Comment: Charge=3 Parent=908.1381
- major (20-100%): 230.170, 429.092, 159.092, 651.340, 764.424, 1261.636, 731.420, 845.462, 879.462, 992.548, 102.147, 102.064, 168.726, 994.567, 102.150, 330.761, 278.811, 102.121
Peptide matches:
* [TMT6plex]-ATSELNTAEDWGLILDIC[Carbamidomethyl]DK[TMT6plex] [low, 60%]
Observed mass: 2721.392 Da
Assignments: tag ion = 230.170, imm(W) = 159.092, y3 = 651.340, y4 = 764.424, b5 = 731.420, b6 = 845.462

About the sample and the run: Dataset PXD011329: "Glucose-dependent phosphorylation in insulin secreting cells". The sample derives from Rattus norvegicus. Proteolysis: trypsin. Instrument used: LTQ Orbitrap Elite.